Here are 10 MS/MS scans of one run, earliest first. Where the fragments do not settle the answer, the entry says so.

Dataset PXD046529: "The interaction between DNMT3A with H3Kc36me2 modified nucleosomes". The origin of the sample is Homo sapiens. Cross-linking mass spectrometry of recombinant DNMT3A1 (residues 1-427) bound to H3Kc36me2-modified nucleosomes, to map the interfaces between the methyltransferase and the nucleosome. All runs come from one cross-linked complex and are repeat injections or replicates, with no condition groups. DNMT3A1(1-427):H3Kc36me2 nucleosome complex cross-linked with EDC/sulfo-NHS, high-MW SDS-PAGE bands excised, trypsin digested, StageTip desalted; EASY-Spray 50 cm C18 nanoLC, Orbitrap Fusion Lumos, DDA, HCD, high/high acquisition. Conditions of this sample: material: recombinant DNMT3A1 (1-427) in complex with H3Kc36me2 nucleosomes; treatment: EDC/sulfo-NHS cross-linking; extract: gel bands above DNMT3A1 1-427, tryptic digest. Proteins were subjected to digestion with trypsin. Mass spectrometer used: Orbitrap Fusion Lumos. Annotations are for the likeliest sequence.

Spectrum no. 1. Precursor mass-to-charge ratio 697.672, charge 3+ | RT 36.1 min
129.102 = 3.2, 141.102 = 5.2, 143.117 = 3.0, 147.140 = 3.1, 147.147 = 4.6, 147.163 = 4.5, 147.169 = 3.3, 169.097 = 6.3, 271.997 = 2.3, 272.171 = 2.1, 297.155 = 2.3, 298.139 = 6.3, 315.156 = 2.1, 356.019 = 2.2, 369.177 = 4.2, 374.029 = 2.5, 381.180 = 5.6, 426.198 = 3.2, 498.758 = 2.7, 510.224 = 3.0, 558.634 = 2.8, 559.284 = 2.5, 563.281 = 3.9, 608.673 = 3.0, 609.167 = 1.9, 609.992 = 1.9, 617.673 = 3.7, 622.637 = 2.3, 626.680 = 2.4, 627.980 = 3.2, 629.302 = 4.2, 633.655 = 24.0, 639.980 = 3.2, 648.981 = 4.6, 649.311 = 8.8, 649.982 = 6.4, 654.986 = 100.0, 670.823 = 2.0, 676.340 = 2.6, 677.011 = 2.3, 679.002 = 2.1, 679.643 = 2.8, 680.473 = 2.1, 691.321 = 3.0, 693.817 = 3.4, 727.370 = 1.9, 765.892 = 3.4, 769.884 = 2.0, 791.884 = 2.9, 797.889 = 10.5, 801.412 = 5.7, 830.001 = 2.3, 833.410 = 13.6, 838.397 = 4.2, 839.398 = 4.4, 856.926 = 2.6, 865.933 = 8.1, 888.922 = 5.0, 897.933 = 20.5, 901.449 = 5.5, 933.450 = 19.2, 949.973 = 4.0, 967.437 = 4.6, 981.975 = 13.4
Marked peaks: 381.180 (y3 +SM[Oxidation]K), 510.224 (y4 +E), 369.177 (y6 2+ +NI), 838.397 (y7 +T), 967.437 (y8 +E), 797.889 (y13 2+), 833.410 (y14 2+ +A), 897.933 (y15 2+ +E), 933.450 (y16 2+ +A), 622.637 (y16 3+), 981.975 (y17 2+ +P), 654.986 (y17 3+), 297.155 (b4), 426.198 (b5 +E), 129.102 (y1-H2O), 765.892 (y13-CH4SO 2+), 801.412 (y14-CH4SO 2+), 865.933 (y15-CH4SO 2+), 888.922 (y15-H2O 2+), 901.449 (y16-CH4SO 2+), 949.973 (y17-CH4SO 2+), 676.340 (precursor-CH4SO 3+), 298.139 (internal PAE), 839.398 (y7 13C)
Best candidate: GAPAEAGKEQK[Carbamidomethyl]ETNIESM[Oxidation]K (30%) or GAPAEAGK[Carbamidomethyl]EQKETNIESM[Oxidation]K (30%) or GAPAEAGKE[Carbamidomethyl]QKETNIESM[Oxidation]K (10%)
The fragments leave the site open.
Precursor neutral mass: 2089.994 Da

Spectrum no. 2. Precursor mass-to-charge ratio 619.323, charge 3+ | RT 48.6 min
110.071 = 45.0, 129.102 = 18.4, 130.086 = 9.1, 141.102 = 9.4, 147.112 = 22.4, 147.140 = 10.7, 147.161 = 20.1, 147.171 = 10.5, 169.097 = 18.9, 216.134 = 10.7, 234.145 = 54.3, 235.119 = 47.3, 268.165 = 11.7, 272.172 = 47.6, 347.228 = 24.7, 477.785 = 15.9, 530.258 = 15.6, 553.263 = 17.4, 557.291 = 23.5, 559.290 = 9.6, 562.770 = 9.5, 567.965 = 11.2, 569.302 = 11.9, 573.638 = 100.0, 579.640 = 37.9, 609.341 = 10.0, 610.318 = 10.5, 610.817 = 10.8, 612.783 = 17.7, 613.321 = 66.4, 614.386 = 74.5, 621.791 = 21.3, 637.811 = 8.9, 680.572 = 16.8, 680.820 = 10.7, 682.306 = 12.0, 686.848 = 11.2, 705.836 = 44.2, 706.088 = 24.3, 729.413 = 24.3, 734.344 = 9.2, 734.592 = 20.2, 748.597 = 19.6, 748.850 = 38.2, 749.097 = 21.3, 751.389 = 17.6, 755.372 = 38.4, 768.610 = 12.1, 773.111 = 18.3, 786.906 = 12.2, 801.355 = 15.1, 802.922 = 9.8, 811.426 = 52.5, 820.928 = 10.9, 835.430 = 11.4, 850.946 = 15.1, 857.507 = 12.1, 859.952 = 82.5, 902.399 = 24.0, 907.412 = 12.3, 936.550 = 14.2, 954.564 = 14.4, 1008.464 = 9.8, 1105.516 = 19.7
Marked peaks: 147.112 (y1 +K), 234.145 (y2 +S), 347.228 (y3 +I), 614.386 (y6 +PAV), 729.413 (y7 +D), 857.507 (y8 +K), 954.564 (y9 +P), 477.785 (y9 2+), 811.426 (y16 2+), 859.952 (y17 2+ +P), 573.638 (y17 3+), 235.119 (b2 +HP), 801.355 (b8), 902.399 (b9 +T), 621.791 (b12 2+ +PKD), 705.836 (b14 2+ +PA), 755.372 (b15 2+ +V), 129.102 (y1-H2O), 130.086 (y1-NH3), 216.134 (y2-H2O), 936.550 (y9-H2O), 850.946 (y17-H2O 2+), 612.783 (b12-H2O 2+), 613.321 (precursor-H2O 3+), 141.102 (internal PA-CO), 169.097 (internal PA), 268.165 (internal PAV), 110.071 (immonium H)
Best candidate: HPPVE[Dehydrated]SGDTPKDPAVISK (30%) or HPPVESGD[Dehydrated]TPKDPAVISK (25%) or HPPVES[Dehydrated]GDTPKDPAVISK (25%)
The fragments leave the site open.
Precursor neutral mass: 1854.947 Da

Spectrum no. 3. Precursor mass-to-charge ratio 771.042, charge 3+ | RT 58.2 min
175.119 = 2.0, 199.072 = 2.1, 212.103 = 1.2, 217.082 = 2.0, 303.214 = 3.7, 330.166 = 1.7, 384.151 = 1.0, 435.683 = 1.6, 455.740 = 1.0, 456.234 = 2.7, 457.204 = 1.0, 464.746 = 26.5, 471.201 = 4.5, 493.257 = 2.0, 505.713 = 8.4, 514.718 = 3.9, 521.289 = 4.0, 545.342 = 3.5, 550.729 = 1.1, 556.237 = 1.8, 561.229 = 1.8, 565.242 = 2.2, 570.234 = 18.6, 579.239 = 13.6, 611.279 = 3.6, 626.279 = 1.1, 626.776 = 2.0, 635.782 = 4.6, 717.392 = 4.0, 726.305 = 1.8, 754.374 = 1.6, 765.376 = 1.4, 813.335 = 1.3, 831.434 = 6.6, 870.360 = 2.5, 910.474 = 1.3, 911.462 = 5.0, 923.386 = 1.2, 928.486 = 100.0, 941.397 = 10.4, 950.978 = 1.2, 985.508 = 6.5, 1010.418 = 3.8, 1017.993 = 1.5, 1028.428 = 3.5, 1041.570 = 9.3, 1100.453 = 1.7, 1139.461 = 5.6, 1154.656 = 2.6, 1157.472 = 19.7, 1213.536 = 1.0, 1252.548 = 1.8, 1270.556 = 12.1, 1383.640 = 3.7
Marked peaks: 175.119 (y1 +R), 928.486 (y7), 464.746 (y7 2+), 1041.570 (y8 +I), 521.289 (y8 2+), 1213.536 (b10), 1270.556 (b11 +G), 635.782 (b11 2+), 1383.640 (b12 +I), 910.474 (y7-H2O), 911.462 (y7-NH3), 455.740 (y7-H2O 2+), 456.234 (y7-NH3 2+), 1252.548 (b11-H2O), 626.776 (b11-H2O 2+), 765.376 (precursor-NH3 3+), 330.166 (internal ELS)
Best candidate: MVQVHELSC[Carbamidomethyl]EGISK[Acetyl]SYVFR (40%)
Precursor neutral mass: 2310.104 Da

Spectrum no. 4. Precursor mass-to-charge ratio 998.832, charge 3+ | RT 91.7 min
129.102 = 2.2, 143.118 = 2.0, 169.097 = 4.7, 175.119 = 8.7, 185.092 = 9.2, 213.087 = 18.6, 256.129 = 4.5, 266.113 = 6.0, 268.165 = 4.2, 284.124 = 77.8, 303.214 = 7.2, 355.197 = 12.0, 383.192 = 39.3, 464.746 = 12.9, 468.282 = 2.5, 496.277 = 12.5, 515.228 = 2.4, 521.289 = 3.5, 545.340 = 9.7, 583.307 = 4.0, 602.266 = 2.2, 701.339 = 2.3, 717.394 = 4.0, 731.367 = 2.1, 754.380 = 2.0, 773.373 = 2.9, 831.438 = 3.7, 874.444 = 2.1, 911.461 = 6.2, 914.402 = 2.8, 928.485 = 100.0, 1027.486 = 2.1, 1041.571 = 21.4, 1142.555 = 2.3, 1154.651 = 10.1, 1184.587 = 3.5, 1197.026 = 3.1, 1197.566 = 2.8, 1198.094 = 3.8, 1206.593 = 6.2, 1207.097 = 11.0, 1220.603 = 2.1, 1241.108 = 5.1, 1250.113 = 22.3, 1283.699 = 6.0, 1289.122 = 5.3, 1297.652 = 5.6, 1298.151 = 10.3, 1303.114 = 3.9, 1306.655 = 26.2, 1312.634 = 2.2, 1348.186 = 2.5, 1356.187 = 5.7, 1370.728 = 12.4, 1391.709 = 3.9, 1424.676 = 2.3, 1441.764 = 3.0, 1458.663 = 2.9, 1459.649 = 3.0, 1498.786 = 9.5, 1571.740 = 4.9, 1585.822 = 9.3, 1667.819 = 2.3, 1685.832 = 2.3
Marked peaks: 175.119 (y1 +R), 303.214 (y2 +K), 545.340 (y4 +LE), 717.394 (y6 +GD), 831.438 (y7 +N), 928.485 (y8 +P), 464.746 (y8 2+), 1041.571 (y9 +L), 521.289 (y9 2+), 1154.651 (y10 +L), 1283.699 (y11 +E), 1370.728 (y12 +S), 1441.764 (y13 +A), 1498.786 (y14 +G), 1585.822 (y15 +S), 1142.555 (y22 2+), 1206.593 (y23 2+ +K), 1250.113 (y24 2+ +S), 1306.655 (y25 2+ +I), 1356.187 (y26 2+ +V), 1391.709 (y27 2+ +A), 213.087 (b2 +DP), 284.124 (b3 +A), 383.192 (b4 +V), 496.277 (b5 +I), 583.307 (b6 +S), 1184.587 (b12), 911.461 (y8-NH3), 1198.094 (y23-NH3 2+), 1241.108 (y24-H2O 2+), 1297.652 (y25-H2O 2+), 1298.151 (y25-NH3 2+), 266.113 (b3-H2O), 185.092 (a2), 256.129 (a3), 355.197 (a4), 468.282 (a5), 169.097 (internal PA), 268.165 (internal PAV), 515.228 (internal PSMAQ), 1207.097 (y23 2+ 13C)
Best candidate: DPAVISKSPSMAQD[Dehydrated]SGASELLPNGDLEKR (60%) or DPAVISKS[Dehydrated]PSMAQDSGASELLPNGDLEKR (10%) or DPAVISKSPS[Dehydrated]MAQDSGASELLPNGDLEKR (10%)
The fragments leave the site open.
Precursor neutral mass: 2993.474 Da

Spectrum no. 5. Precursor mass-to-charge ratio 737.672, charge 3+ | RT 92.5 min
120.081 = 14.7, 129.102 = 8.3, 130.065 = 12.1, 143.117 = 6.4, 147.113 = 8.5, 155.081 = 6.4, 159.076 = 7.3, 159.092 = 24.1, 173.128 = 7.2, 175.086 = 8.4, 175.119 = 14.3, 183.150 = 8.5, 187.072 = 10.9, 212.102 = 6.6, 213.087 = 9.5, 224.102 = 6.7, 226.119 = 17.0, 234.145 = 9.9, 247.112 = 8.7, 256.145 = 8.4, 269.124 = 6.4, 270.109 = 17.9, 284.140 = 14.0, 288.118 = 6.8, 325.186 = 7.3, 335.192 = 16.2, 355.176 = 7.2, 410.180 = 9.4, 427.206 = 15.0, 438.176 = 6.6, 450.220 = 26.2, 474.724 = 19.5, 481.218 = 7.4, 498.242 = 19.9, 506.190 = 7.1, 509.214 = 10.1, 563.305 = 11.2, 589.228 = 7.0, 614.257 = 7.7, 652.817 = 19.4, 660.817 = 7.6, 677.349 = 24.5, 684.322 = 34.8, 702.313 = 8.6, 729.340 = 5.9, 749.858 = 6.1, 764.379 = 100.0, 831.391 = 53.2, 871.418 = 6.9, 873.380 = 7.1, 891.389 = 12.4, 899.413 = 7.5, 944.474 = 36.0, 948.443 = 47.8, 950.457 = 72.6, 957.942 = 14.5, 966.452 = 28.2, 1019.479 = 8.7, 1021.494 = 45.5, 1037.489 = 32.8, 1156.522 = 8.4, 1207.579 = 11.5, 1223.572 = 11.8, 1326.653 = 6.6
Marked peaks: 147.113 (y1 +K), 234.145 (y2 +S), 335.192 (y3 +T), 450.220 (y4 +D), 563.305 (y5 +I), 677.349 (y6 +N), 764.379 (y7 +S), 966.452 (y8 +W[Oxidation]), 1037.489 (y9 +A), 1223.572 (y10 +W), 660.817 (y11 2+ +P), 187.072 (b2 +GE), 288.118 (b3 +T), 506.190 (b5 +AM[Oxidation]), 891.389 (b9), 129.102 (y1-H2O), 948.443 (y8-H2O), 474.724 (y8-H2O 2+), 1019.479 (y9-H2O), 270.109 (b3-H2O), 589.228 (b6-H2O), 702.313 (b7-H2O), 873.380 (b9-H2O), 159.076 (a2), 155.081 (internal GP), 256.145 (internal PW-CO), 269.124 (internal NGP), 284.140 (internal PW), 355.176 (internal PWA)
Best candidate: GETAM[Oxidation]TINGPWAW[Oxidation]SNIDTSK (40%) or GETAM[Oxidation]TINGPW[Oxidation]AWSNIDTSK (25%) or GETAM[Oxidation]TINGP[Oxidation]WAWSNIDTSK (5%)
The fragments leave the site open.
Precursor neutral mass: 2209.994 Da

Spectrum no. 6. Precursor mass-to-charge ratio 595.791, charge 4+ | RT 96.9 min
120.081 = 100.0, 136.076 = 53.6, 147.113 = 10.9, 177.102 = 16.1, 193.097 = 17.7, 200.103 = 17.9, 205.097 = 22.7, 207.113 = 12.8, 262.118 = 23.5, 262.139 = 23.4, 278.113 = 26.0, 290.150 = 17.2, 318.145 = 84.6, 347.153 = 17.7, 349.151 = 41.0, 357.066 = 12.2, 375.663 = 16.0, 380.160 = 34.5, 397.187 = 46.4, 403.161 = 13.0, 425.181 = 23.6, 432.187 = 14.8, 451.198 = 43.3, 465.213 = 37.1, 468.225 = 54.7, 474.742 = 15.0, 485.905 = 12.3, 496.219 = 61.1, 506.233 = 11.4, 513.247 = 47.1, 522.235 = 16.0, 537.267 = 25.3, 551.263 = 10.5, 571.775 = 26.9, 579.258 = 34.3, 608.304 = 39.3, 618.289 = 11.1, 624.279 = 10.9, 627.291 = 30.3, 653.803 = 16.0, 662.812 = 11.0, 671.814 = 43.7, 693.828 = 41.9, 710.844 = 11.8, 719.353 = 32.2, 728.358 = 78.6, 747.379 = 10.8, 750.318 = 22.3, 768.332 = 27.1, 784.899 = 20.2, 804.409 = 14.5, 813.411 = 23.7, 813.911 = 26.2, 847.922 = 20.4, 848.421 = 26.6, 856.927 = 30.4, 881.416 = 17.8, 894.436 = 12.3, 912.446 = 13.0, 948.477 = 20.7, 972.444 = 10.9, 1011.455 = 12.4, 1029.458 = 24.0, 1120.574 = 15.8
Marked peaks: 147.113 (y1 +K), 262.139 (y2 +D), 537.267 (y4 +FQ), 608.304 (y5 +A), 948.477 (y8 +PDK), 474.742 (y8 2+), 693.828 (y12 2+), 205.097 (b2 +FG), 262.118 (b3 +G), 425.181 (b4 +Y), 496.219 (b5 +A), 624.279 (b6 +Q), 768.332 (b8 +SG), 881.416 (b9 +L), 750.318 (b8-H2O), 177.102 (a2), 397.187 (a4), 468.225 (a5), 278.113 (internal GGY), 349.151 (internal GGYA), 120.081 (immonium F), 136.076 (immonium Y)
Best candidate: FGGYAQSGLLAEITPDKAFQDK and an aluminium ion in place of three protons (+23.958 Da), position not fixed by the fragments (90%)
Precursor neutral mass: 2379.135 Da

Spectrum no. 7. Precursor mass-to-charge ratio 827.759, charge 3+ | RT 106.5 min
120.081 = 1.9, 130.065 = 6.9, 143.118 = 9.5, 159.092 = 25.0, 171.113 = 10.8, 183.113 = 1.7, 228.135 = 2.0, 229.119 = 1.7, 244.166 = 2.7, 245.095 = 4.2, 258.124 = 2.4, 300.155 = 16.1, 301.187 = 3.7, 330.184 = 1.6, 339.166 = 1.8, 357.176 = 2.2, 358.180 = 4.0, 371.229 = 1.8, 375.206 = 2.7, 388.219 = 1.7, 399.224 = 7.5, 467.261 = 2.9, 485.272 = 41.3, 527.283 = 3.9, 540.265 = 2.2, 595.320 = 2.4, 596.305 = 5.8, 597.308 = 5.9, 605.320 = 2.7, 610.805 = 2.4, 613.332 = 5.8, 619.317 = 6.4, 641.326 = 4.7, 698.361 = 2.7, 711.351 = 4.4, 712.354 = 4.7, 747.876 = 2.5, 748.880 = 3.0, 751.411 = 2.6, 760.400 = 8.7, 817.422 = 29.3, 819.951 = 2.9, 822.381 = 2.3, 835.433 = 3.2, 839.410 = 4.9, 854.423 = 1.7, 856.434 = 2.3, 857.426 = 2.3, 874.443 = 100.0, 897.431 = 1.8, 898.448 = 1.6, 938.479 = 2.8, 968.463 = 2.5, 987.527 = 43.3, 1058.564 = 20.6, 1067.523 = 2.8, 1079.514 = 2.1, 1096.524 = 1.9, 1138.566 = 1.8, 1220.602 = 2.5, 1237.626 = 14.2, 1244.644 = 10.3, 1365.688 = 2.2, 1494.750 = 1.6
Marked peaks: 244.166 (y2 +PK), 301.187 (y3 +G), 388.219 (y4 +S), 485.272 (y5 +P), 613.332 (y6 +Q), 760.400 (y7 +F), 817.422 (y8 +G), 874.443 (y9 +G), 987.527 (y10 +L), 1058.564 (y11 +A), 1244.644 (y12 +W), 171.113 (b2 +AV), 300.155 (b3 +E), 399.224 (b4 +V), 527.283 (b5 +Q), 641.326 (b6 +N), 1237.626 (b11), 619.317 (b11 2+), 712.354 (b12 2+ +W), 1494.750 (b13 +A), 747.876 (b13 2+), 467.261 (y5-H2O), 595.320 (y6-H2O), 596.305 (y6-NH3), 856.434 (y9-H2O), 751.411 (b7-H2O), 1220.602 (b11-NH3), 610.805 (b11-NH3 2+), 143.118 (a2), 371.229 (a4), 228.135 (internal VQ), 229.119 (internal VE), 245.095 (internal PM[Oxidation]), 258.124 (internal WA), 339.166 (internal PSGP), 357.176 (internal EVQ), 358.180 (internal PM[Oxidation]I), 375.206 (internal LGGF), 120.081 (immonium F), 159.092 (immonium W)
Best candidate: AVEVQNKPM[Oxidation]IE[Dehydrated]WALGGFQPSGPK (75%)
Precursor neutral mass: 2480.255 Da

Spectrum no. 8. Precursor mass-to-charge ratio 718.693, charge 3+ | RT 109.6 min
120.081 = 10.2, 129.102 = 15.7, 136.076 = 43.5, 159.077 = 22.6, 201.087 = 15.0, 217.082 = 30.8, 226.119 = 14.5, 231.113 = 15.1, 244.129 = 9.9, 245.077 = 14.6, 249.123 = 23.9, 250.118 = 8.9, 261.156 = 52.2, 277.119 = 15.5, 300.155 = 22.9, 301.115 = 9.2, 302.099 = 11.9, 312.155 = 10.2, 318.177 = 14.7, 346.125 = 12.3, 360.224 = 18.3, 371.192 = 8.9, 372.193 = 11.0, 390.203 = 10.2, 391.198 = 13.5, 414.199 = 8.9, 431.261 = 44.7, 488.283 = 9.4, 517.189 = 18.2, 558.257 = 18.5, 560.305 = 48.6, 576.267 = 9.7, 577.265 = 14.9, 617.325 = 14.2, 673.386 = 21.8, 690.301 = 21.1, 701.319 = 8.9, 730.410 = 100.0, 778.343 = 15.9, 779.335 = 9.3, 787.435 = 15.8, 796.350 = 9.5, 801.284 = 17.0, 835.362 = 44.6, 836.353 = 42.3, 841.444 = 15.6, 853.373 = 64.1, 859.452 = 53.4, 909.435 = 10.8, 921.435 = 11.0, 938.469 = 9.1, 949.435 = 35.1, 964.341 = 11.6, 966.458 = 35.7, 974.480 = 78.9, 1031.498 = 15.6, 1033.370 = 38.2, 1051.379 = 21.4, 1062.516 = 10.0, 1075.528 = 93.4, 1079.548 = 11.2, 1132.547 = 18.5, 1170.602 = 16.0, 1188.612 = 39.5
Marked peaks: 261.156 (y2 +NK), 360.224 (y3 +V), 431.261 (y4 +A), 560.305 (y5 +E), 673.386 (y6 +L), 730.410 (y7 +G), 859.452 (y8 +E), 974.480 (y9 +D), 1075.528 (y10 +T), 1188.612 (y11 +L), 277.119 (b2 +EF), 390.203 (b3 +L), 576.267 (b4 +E[Carbamidomethyl]), 853.373 (b6 +NY), 966.458 (b7 +L), 1079.548 (b8 +L), 129.102 (y1-H2O), 244.129 (y2-NH3), 841.444 (y8-H2O), 1170.602 (y11-H2O), 372.193 (b3-H2O), 558.257 (b4-H2O), 835.362 (b6-H2O), 836.353 (b6-NH3), 949.435 (b7-NH3), 1062.516 (b8-NH3), 249.123 (a2), 938.469 (a7), 201.087 (internal EA), 217.082 (internal TD), 245.077 (internal DE), 300.155 (internal LE[Carbamidomethyl]), 301.115 (internal E[Carbamidomethyl]N), 302.099 (internal DEG), 346.125 (internal TDE), 371.192 (internal GLEA), 391.198 (internal NYL), 414.199 (internal LE[Carbamidomethyl]N), 577.265 (internal LE[Carbamidomethyl]NY), 120.081 (immonium F), 136.076 (immonium Y)
Best candidate: EFLE[Carbamidomethyl]NYLLTDEGLEAVNK (75%)
Precursor neutral mass: 2153.057 Da

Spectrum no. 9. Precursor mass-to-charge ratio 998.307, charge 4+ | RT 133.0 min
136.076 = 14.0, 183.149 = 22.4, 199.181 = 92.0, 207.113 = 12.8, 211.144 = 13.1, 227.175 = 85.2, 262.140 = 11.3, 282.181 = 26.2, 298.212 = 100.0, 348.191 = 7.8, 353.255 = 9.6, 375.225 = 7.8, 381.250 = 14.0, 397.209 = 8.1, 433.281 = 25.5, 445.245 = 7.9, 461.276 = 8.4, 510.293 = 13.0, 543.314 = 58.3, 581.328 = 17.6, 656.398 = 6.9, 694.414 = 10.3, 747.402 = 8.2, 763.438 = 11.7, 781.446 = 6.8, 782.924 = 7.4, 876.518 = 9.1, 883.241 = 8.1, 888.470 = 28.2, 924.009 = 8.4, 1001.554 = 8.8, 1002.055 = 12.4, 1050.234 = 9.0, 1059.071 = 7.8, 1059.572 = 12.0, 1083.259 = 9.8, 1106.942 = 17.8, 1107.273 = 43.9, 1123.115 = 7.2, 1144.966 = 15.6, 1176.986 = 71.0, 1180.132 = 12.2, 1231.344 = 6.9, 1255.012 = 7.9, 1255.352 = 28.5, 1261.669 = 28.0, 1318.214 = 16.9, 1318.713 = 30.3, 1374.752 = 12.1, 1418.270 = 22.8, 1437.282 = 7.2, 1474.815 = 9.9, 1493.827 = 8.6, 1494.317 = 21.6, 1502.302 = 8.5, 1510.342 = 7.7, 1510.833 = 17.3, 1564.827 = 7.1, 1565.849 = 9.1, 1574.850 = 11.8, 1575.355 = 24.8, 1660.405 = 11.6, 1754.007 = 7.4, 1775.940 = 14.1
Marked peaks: 262.140 (y2 +DK), 375.225 (y3 +L), 543.314 (y5 +PA), 656.398 (y6 +I), 1565.849 (y13), 1002.055 (y17 2+), 1059.572 (y18 2+ +D), 1318.713 (y22 2+), 1510.833 (y26 2+), 1575.355 (y27 2+ +E), 1660.405 (y29 2+ +AV), 1107.273 (y29 3+), 1144.966 (y30 3+ +I), 924.009 (y32 4+ +YP), 1255.352 (y33 3+ +A), 227.175 (b2 +LI), 298.212 (b3 +A), 461.276 (b4 +Y), 1502.302 (y26-NH3 2+), 199.181 (a2), 433.281 (a4), 183.149 (internal PI-CO), 211.144 (internal PI), 282.181 (internal PIA), 348.191 (internal IAY), 381.250 (internal PIAV), 397.209 (internal PALD), 445.245 (internal IAYP), 510.293 (internal PIAVE), 581.328 (internal PIAVEA), 136.076 (immonium Y)
Best candidate: LIAYPIAVEALSLIYNKDLLPNPPK[Acetyl]TWEEIPALDK (30%)
Precursor neutral mass: 3989.199 Da

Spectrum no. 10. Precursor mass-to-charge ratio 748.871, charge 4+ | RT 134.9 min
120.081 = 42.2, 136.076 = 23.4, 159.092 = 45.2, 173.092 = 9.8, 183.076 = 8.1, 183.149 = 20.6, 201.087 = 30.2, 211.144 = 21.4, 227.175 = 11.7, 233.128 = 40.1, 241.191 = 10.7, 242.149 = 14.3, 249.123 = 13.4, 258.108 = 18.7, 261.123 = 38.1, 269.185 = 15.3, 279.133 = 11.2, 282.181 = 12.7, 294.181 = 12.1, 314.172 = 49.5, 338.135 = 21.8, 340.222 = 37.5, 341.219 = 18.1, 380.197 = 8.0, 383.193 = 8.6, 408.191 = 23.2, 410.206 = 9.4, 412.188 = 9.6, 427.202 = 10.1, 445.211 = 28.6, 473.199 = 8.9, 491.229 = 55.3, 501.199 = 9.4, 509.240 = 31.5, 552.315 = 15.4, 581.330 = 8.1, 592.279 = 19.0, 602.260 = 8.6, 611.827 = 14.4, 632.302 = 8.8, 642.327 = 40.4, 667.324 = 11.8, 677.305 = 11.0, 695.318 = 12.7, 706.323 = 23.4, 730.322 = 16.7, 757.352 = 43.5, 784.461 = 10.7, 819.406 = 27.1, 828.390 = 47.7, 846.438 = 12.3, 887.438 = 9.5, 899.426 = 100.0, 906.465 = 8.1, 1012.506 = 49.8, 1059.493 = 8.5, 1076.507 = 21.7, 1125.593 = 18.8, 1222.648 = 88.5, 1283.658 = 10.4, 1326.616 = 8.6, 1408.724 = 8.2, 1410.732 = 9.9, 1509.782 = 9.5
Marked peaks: 294.181 (y2 +FK), 642.327 (y6), 757.352 (y7 +D), 828.390 (y8 +A), 899.426 (y9 +A), 1012.506 (y10 +I), 1125.593 (y11 +L), 1222.648 (y12 +P), 611.827 (y12 2+), 1408.724 (y13 +W), 1509.782 (y14 +T), 201.087 (b2 +[Acetyl]-SA), 314.172 (b3 +L), 445.211 (b4 +M), 592.279 (b5 +F), 706.323 (b6 +N), 819.406 (b7 +L), 1076.507 (b9 +QE), 183.076 (b2-H2O), 427.202 (b4-H2O), 173.092 (a2), 183.149 (internal PL-CO), 211.144 (internal PL), 227.175 (internal LI), 233.128 (internal PY-CO), 242.149 (internal LQ), 249.123 (internal FT), 258.108 (internal QE), 261.123 (internal PY), 408.191 (internal PYF), 412.188 (internal YFT), 509.240 (internal PYFT), 581.330 (internal PLIAAD), 695.318 (internal PYFTW), 120.081 (immonium F), 136.076 (immonium Y), 159.092 (immonium W)
Best candidate: [Acetyl]-SALMFNLQEPYFTWPLIAADGGYAFK (85%)
Mods: acetylation on the N-terminus; Molecular formula: C144H202N30O38S; Precursor neutral mass: 2991.455 Da; Stretches of unproven order: S1-A2, Q8-E9, P10-F12, G21-A24, F25-K26